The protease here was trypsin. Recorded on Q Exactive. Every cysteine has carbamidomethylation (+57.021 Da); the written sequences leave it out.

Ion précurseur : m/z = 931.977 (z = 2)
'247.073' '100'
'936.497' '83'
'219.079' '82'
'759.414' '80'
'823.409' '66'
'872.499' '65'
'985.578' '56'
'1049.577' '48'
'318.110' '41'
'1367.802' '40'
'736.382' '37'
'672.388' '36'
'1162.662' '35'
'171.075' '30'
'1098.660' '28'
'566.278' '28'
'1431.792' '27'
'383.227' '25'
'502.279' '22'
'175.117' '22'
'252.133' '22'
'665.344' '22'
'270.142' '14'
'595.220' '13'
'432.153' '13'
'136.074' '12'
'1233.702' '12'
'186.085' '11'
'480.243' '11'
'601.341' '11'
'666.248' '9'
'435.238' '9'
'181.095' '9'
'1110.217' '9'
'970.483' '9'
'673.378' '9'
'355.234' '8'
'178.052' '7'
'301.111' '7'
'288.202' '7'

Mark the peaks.
175.117 → y1
186.085 → internal AN
219.079 → a2
247.073 → b2
252.133 → internal PTA-H2O
270.142 → internal PTA
288.202 → y2
318.110 → b3
383.227 → internal PTAL
432.153 → b4
435.238 → y3
502.279 → y4-CH4SO
566.278 → y4
665.344 → y5
672.388 → y6-CH4SO
736.382 → y6
759.414 → y7-CH4SO
823.409 → y7
872.499 → y8-CH4SO
936.497 → y8
985.578 → y9-CH4SO
1049.577 → y9
1098.660 → y10-CH4SO
1162.662 → y10
1233.702 → y11
1367.802 → y13-CH4SO
1431.792 → y13

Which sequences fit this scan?
DMANPTALLLSAVMM[Oxidation]LR (85%); else DMANPTALLLSAVM[Oxidation]MLR (15%)

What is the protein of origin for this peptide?
Isocitrate dehydrogenase [NAD] subunit alpha, mitochondrial (IDH3A, P50213, Homo sapiens), residues 300 to 316 (shared; other genes: 1).

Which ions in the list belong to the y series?
y1, y2, y3, y4, y5, y6, y7, y8, y9, y10, y11 and y13.